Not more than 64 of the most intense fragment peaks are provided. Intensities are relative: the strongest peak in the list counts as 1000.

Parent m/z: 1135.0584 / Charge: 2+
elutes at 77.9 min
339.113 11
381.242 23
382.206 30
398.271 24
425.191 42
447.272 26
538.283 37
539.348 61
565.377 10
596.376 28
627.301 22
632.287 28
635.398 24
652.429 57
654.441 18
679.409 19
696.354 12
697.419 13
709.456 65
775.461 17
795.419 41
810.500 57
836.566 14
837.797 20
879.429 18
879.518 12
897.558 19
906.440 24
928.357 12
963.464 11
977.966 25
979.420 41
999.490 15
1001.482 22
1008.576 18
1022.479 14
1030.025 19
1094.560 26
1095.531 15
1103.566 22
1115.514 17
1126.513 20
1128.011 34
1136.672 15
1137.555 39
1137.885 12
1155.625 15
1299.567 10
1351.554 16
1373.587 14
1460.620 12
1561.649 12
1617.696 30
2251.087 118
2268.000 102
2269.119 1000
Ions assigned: 538.283 y4, 696.354 y6, 795.419 y7, 999.490 y9, 1617.696 y15, 539.348 b5, 652.429 b6, 709.456 b7, 810.500 b8, 1155.625 b11, 977.966 y18-NH3^2, 635.398 b6-NH3, 879.518 b9-H2O, 1008.576 b10-H2O, 2269.119 precursor
Sequence: LLAQLLGTSEEDGM[Oxidation]VGTLYDK
Estimated confidence: 90%
Also possible: n/a
Modifications: oxidation on M14 | Formula: C98H161N23O36S | Precursor error: -7.6 ppm | Matched intensity: 59% | Cleavages seen: 9 of 20 | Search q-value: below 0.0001 | Precursor neutral mass: 2268.102 Da

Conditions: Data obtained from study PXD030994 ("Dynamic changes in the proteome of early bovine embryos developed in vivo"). Sample: Bos taurus. Conditions of this sample: strain: Holstein (donor dams); material: pooled embryos; setting: developed in vivo; time: blastocyst. The proteins underwent trypsin digestion. Acquired on timsTOF Pro.